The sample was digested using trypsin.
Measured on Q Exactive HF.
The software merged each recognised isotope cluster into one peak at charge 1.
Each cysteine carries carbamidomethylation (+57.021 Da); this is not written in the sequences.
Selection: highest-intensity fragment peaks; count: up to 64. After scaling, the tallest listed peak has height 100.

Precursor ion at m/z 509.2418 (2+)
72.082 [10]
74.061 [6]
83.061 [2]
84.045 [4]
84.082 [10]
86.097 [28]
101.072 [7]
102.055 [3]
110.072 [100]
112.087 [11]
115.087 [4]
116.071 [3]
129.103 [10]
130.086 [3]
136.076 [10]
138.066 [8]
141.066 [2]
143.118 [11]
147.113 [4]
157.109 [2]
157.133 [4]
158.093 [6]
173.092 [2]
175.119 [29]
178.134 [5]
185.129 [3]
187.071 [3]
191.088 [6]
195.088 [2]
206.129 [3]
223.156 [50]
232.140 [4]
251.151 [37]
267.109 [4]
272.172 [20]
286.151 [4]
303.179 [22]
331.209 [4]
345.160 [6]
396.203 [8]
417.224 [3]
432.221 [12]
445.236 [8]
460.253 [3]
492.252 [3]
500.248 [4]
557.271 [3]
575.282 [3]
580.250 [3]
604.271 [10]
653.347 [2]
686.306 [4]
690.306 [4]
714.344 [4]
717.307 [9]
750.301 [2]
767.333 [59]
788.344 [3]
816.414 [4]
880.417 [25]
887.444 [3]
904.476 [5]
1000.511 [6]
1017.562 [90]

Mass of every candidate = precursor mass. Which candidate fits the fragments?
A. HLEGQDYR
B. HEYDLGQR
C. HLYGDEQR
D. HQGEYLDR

C (HLYGDEQR).

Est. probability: 99%
Explained peaks: immonium E-H2O = 84.045 | immonium L/I = 86.097 | immonium Q = 101.072 | immonium E = 102.055 | immonium H = 110.072 | immonium R-NH3 = 112.087 | immonium Y = 136.076 | y1-H2O = 157.109 | y1-NH3 = 158.093 | y1 = 175.119 | a2 = 223.156 | b2 = 251.151 | y2-NH3 = 286.151 | y2 = 303.179 | b3-H2O = 396.203 | y3 = 432.221 | y5 = 604.271 | y6-NH3 = 750.301 | y6 = 767.333 | y7 = 880.417